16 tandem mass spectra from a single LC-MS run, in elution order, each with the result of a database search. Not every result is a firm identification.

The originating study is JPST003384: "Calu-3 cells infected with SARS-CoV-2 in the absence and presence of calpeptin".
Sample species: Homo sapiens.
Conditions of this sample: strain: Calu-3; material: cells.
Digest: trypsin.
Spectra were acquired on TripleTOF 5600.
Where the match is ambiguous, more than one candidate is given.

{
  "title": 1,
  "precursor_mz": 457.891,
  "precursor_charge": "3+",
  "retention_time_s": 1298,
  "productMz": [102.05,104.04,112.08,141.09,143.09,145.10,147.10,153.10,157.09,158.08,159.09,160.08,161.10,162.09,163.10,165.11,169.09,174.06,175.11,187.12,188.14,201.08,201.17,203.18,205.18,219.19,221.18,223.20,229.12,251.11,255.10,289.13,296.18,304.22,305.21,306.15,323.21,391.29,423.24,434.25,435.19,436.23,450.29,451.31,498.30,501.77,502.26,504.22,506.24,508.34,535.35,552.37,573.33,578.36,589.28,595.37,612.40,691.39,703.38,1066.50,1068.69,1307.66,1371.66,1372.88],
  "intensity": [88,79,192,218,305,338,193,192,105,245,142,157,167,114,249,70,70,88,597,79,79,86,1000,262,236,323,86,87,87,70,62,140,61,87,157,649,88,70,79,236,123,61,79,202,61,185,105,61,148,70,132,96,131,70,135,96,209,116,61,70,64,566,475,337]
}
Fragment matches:
- 289.13: y2-NH3
- 306.15: y2
- 434.25: b1
- 506.24: y4
- 573.33: b2-NH3
- 691.39: a3
- 1066.50: b6
- 1371.66: p
Top candidate: (itraq8)-EREM(ox)AEMR
Confidence in the match: 0.80

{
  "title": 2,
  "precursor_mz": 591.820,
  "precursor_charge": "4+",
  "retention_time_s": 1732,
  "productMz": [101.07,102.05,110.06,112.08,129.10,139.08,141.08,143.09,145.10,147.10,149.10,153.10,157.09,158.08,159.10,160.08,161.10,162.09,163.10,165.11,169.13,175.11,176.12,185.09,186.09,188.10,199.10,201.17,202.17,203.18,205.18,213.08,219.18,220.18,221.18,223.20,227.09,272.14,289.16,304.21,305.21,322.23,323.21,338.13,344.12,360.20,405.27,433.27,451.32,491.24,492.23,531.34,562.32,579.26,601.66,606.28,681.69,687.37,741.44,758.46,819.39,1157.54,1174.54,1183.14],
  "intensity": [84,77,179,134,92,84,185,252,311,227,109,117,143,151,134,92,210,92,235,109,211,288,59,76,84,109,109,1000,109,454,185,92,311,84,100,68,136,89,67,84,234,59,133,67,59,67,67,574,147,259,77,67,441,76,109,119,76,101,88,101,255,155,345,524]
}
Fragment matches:
- 272.14: y2-NH3
- 289.16: y2
- 360.20: y3
- 405.27: a1
- 433.27: b1
- 491.24: y4
- 562.32: b2
- 579.26: y10-NH3²⁺
- 601.66: y13³⁺
- 606.28: y5
- 819.39: y7
- 1174.54: y10
Top candidate: (itraq8)-QEPVK(itraq8)PEEGRDMANR
Confidence in the match: 0.99
Calculated monoisotopic mass: 2363.2477 Da; Order not fixed by the main ion series: P3-K5, P6-E8, G9-R10, N14-R15

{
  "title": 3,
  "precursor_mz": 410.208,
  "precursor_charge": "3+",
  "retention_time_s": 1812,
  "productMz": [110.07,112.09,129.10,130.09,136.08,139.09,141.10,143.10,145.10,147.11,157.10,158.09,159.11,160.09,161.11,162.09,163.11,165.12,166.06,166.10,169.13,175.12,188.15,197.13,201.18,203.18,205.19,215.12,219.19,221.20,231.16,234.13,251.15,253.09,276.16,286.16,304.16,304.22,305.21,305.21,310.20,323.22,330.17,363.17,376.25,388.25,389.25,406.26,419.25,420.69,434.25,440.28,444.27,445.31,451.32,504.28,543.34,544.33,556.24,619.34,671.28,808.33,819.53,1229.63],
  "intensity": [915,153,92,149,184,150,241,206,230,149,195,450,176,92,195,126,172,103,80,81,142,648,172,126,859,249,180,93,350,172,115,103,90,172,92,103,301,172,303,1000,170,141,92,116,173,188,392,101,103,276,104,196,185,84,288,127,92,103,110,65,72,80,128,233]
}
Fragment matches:
- 112.09: Imm-R-NH3
- 175.12: y1
- 231.16: b1²⁺
- 276.16: y2
- 363.17: b3²⁺
- 389.25: y3
- 420.69: b4²⁺
- 504.28: y4
Top candidate: (itraq8)-RC(mmts)DDLTR
Confidence in the match: 0.90
Calculated monoisotopic mass: 1227.6007 Da; Order not fixed by the main ion series: C2-D3

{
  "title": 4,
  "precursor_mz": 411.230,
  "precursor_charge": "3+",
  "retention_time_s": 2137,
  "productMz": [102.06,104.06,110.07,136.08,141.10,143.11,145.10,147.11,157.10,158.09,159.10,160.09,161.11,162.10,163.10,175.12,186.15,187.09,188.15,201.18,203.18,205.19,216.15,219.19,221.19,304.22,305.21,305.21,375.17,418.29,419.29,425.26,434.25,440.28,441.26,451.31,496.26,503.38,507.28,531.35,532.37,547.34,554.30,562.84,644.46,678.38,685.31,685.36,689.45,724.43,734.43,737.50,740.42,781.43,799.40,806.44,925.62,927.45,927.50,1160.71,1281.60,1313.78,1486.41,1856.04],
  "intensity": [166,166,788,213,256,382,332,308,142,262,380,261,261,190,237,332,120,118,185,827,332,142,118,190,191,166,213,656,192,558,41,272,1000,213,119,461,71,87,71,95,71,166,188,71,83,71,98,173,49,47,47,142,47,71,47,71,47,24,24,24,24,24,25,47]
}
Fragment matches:
- 102.06: Imm-E
- 110.07: Imm-H
- 175.12: y1
- 305.21: whole tag
- 425.26: y3
- 434.25: b1
- 547.34: b2
- 554.30: y4
- 678.38: b3
- 685.36: y5
Top candidate: (itraq8)-EIMEHIR
Confidence in the match: 0.95
Calculated monoisotopic mass: 1230.6697 Da; Order not fixed by the main ion series: H5-I6

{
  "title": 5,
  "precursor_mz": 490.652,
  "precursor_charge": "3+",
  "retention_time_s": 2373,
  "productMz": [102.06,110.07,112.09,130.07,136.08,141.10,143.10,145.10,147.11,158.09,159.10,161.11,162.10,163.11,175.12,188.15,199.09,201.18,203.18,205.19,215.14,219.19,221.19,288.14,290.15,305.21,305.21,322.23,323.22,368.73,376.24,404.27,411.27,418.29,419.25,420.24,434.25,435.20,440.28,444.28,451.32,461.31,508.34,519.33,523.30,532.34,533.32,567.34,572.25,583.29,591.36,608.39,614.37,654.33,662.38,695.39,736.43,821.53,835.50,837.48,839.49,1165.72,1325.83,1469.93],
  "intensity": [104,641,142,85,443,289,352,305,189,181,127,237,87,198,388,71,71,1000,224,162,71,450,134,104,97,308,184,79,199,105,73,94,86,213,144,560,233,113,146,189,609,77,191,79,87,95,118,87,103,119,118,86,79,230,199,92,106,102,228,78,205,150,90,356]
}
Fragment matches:
- 112.09: Imm-R-NH3
- 305.21: whole tag
- 368.73: b3²⁺
- 451.32: y1
- 461.31: b1
- 508.34: y2
- 591.36: b2-NH3
- 608.39: b2
- 736.43: b3
Top candidate: (itraq8)-RFQILGK(itraq8)
Confidence in the match: 0.90
Calculated monoisotopic mass: 1468.9339 Da; Order not fixed by the main ion series: none

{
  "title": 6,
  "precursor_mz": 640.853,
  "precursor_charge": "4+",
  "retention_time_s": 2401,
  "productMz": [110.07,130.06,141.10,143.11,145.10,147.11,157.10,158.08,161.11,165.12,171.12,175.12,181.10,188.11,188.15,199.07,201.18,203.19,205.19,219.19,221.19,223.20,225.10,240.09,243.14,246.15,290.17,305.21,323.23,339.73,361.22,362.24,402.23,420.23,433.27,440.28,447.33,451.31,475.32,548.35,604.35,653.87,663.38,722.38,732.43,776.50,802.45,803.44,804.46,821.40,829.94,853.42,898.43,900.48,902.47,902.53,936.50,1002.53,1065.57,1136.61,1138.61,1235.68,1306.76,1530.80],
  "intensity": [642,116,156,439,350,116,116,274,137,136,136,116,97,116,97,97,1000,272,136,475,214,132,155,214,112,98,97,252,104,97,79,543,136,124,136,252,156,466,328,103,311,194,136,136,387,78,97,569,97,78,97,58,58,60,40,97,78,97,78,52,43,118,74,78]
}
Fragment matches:
- 110.07: Imm-H
- 339.73: y3²⁺
- 362.24: b1
- 447.33: a2
- 451.31: y1
- 475.32: b2
- 604.35: b3
- 653.87: y9²⁺
- 722.38: y10²⁺
- 732.43: b4
- 829.94: y12²⁺
- 902.53: b6
- 1065.57: y6
- 1136.61: y7
- 1235.68: y8
- 1530.80: y11
Top candidate: (itraq8)-GIEQAVQSHAVAEEEARK(itraq8)
Confidence in the match: 0.99
Calculated monoisotopic mass: 2559.3866 Da; Order not fixed by the main ion series: A5-V6, A16-R17

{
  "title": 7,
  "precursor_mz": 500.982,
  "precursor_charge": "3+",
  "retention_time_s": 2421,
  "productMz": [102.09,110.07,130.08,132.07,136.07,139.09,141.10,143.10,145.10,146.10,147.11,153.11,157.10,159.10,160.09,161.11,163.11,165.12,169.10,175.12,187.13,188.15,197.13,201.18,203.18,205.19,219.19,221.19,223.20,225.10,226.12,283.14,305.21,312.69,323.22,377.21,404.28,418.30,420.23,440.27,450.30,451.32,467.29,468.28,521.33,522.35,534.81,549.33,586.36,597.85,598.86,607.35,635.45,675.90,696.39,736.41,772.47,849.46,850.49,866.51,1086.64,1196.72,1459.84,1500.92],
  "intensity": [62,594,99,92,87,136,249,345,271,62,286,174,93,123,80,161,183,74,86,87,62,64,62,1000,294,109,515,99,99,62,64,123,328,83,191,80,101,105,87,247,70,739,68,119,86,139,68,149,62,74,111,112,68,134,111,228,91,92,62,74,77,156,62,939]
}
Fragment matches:
- 136.07: Imm-Y
- 305.21: whole tag
- 312.69: b2²⁺
- 377.21: b3²⁺
- 451.32: y1
- 468.28: b1
- 522.35: y2
- 607.35: b2-NH3
- 635.45: y3
- 866.51: b4
Top candidate: (itraq8)-YRELLAK(itraq8)
Confidence in the match: 0.90
Calculated monoisotopic mass: 1499.9285 Da; Order not fixed by the main ion series: none

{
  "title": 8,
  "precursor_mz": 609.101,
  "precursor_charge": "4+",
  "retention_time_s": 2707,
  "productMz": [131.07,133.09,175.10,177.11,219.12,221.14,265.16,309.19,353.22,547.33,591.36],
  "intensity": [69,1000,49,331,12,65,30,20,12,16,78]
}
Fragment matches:
- 547.33: b2
Top candidate: (itraq8)-ELVNAVATVRVDPADGAK(itraq8)
Confidence in the match: 0.60

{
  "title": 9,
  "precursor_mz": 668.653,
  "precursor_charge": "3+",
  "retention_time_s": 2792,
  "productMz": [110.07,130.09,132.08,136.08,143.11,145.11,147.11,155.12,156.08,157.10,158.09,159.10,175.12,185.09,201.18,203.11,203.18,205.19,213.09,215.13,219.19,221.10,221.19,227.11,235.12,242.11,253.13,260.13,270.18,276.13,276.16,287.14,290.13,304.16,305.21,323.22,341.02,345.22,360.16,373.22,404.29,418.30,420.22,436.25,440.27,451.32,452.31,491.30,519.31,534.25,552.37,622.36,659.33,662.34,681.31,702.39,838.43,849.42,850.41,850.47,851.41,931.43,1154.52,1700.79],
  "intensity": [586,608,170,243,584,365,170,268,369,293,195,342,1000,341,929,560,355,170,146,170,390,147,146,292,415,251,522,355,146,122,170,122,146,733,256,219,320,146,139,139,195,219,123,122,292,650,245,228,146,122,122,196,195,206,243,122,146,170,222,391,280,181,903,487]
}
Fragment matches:
- 175.12: y1
- 287.14: y2-NH3
- 304.16: y2
- 305.21: whole tag
- 491.30: b1
- 534.25: y4
- 681.31: y5
- 1154.52: y9
- 1700.79: b11
Top candidate: (itraq8)-WMIDSRDDFTEER
Confidence in the match: 0.99
Calculated monoisotopic mass: 2002.9361 Da; Order not fixed by the main ion series: M2-D4, S5-D8, T10-E11

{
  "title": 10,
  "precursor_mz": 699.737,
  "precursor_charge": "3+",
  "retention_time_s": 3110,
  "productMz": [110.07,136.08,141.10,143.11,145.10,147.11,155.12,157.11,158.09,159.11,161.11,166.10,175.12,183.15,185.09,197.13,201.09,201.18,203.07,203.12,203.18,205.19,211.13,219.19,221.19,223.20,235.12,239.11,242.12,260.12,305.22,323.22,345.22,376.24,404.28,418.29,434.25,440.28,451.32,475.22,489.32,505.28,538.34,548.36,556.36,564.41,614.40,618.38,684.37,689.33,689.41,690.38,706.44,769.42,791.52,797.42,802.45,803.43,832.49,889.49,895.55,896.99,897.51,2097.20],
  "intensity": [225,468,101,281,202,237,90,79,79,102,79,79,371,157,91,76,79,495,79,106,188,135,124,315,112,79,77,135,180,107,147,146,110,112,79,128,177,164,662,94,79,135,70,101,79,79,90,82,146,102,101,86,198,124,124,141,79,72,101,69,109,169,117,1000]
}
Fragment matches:
- 157.11: y1-H2O
- 158.09: y1-NH3
- 175.12: y1
- 434.25: b1
- 538.34: y5-NH3
- 618.38: b3
- 689.41: b4
- 832.49: y16²⁺
- 889.49: b6
- 895.55: y8
- 2097.20: p
Top candidate: (itraq8)-EALAEAALESPRPALVR
Confidence in the match: 0.90
Calculated monoisotopic mass: 2096.1897 Da; Order not fixed by the main ion series: A2-L3, E5-A6, A7-E9, S10-V16

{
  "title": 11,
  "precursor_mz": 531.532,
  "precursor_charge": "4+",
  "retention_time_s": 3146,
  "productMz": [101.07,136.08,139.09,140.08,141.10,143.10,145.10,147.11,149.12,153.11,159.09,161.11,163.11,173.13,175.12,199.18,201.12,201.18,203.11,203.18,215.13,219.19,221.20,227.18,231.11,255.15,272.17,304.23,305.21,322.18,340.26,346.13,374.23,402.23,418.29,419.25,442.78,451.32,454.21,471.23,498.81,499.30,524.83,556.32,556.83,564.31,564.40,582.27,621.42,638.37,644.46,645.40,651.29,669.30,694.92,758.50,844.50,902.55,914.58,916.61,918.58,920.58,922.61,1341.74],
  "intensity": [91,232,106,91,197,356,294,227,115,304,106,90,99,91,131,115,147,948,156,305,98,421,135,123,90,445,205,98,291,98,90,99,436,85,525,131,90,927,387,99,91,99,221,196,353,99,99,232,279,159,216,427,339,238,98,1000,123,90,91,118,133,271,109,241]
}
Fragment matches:
- 305.21: whole tag
- 451.32: y1
- 454.21: b1
- 498.81: y5²⁺
- 556.32: y6²⁺
- 582.27: b2
- 651.29: b3-H2O
- 669.30: b3
- 1341.74: y8
Top candidate: (itraq8)-C(mmts)QSLTEDLEFRK(itraq8)
Confidence in the match: 0.99
Calculated monoisotopic mass: 2122.1012 Da; Order not fixed by the main ion series: T5-E6, L8-R11

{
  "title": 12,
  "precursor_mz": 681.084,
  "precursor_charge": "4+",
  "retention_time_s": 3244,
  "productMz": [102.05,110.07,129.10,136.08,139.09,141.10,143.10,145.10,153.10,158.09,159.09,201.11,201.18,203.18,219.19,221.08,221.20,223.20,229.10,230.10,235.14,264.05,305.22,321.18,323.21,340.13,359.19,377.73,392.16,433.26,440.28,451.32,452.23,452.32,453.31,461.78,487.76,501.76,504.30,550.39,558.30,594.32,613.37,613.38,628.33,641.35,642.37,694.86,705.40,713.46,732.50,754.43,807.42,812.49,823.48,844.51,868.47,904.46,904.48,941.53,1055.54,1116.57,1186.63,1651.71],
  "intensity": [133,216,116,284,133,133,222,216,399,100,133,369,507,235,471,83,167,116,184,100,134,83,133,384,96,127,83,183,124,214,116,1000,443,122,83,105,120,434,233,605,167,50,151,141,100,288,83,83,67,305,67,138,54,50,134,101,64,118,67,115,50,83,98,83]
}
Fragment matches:
- 102.05: Imm-E
- 110.07: Imm-H
- 136.08: Imm-Y
- 321.18: b3²⁺
- 377.73: b4²⁺
- 392.16: PMY internal
- 433.26: b1
- 451.32: y1
- 452.23: b5²⁺
- 501.76: b6²⁺
- 504.30: b2
- 550.39: y2
- 558.30: b7²⁺
- 613.37: a3
- 628.33: b9-H2O²⁺
- 641.35: b3
- 754.43: b4
- 941.53: y5
- 1186.63: b8
- 1651.71: b12
Top candidate: (itraq8)-QAHLC(mmts)VLASNC(mmts)DEPMYVK(itraq8)
Confidence in the match: 0.99
Calculated monoisotopic mass: 2720.3078 Da; Order not fixed by the main ion series: S9-D12, P14-Y16

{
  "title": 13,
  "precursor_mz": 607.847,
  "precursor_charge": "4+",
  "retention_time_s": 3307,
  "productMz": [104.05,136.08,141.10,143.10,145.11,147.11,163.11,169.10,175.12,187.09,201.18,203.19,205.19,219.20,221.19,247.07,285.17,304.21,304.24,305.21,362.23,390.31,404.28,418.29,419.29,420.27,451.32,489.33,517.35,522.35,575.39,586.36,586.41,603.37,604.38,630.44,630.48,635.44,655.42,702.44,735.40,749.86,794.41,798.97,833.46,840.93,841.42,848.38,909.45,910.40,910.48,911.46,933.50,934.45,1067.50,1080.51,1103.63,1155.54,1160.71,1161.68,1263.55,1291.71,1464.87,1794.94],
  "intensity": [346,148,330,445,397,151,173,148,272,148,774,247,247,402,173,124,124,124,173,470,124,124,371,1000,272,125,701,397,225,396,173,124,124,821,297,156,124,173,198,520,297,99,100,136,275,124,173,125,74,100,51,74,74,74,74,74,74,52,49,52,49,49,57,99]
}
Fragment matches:
- 104.05: Imm-M
- 305.21: whole tag
- 390.31: a1
- 418.29: b1
- 451.32: y1
- 489.33: b2
- 522.35: y2
- 575.39: a3
- 586.36: b3-NH3
- 603.37: b3
- 635.44: y3
- 702.44: b4
- 840.93: b12²⁺
- 1464.87: y10
Top candidate: (itraq8)-LANVMMGPYRQDLLAK(itraq8)
Confidence in the match: 0.99
Calculated monoisotopic mass: 2427.3592 Da; Order not fixed by the main ion series: G7-D12

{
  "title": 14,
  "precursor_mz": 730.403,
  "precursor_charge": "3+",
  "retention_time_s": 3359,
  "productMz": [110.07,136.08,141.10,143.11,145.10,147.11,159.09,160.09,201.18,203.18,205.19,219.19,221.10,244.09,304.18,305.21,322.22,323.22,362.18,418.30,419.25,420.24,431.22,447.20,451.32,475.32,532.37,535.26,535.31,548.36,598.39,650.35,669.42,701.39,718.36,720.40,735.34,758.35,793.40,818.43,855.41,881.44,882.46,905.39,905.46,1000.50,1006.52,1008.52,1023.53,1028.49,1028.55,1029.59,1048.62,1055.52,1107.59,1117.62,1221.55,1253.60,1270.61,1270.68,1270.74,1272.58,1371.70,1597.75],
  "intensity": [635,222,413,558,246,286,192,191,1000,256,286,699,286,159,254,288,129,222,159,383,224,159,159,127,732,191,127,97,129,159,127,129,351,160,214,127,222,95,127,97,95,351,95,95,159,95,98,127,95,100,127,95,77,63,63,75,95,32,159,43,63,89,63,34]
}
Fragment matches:
- 110.07: Imm-H
- 136.08: Imm-Y
- 305.21: whole tag
- 419.25: b1
- 451.32: y1
- 598.39: y2
- 669.42: y3
- 718.36: b5
- 881.44: b6
- 1028.49: b7
- 1048.62: y6
- 1253.60: b9-NH3
- 1270.61: b9
Top candidate: (itraq8)-NNGAGYFLEHLAFK(itraq8)
Confidence in the match: 0.99
Calculated monoisotopic mass: 2188.1890 Da; Order not fixed by the main ion series: N2-G5, H10-L11

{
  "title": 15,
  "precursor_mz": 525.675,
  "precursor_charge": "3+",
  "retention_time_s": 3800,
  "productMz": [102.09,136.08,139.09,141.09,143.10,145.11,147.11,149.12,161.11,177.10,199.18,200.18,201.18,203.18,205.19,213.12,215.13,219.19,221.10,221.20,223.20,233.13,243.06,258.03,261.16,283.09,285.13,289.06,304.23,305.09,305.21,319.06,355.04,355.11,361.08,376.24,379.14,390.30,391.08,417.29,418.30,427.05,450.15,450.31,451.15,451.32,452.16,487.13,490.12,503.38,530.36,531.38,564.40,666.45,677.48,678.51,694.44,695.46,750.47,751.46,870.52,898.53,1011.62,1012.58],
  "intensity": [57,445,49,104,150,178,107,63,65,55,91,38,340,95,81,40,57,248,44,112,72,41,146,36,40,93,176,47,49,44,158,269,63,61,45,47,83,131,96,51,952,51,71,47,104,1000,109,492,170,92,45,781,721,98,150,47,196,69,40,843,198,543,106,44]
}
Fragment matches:
- 136.08: Imm-Y
- 305.21: whole tag
- 390.30: a1
- 418.30: b1
- 451.32: y1
- 503.38: a2
- 531.38: b2
- 564.40: y2
- 666.45: a3
- 677.48: y3
- 694.44: b3
- 751.46: b4
- 898.53: b5
- 1011.62: b6
Top candidate: (itraq8)-LLYGFLIK(itraq8)
Confidence in the match: 0.99
Calculated monoisotopic mass: 1574.0057 Da; Order not fixed by the main ion series: none

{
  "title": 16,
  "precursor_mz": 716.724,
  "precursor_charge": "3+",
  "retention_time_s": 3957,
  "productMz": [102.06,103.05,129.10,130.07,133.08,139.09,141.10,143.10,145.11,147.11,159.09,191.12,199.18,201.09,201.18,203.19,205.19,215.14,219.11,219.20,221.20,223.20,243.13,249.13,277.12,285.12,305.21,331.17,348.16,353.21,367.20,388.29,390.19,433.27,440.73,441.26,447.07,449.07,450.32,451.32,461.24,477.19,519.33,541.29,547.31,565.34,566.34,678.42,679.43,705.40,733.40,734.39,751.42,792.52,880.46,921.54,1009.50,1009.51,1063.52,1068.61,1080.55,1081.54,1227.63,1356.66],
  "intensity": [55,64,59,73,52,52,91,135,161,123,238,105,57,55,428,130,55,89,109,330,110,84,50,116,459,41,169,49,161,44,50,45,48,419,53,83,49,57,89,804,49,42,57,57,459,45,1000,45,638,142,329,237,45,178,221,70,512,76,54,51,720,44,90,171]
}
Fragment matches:
- 201.09: EA internal
- 305.21: whole tag
- 433.27: b1
- 451.32: y1
- 461.24: AFEI internal
- 547.31: b2
- 566.34: y2
- 679.43: y3
- 705.40: a3
- 733.40: b3
- 792.52: y4
- 880.46: b4
- 921.54: y5
- 1009.50: b5
- 1063.52: b6-NH3
- 1068.61: y6
- 1080.55: b6
- 1227.63: b7
- 1356.66: b8
Top candidate: (itraq8)-QNWFEAFEILDK(itraq8)
Confidence in the match: 0.99
Calculated monoisotopic mass: 2147.1513 Da; Order not fixed by the main ion series: none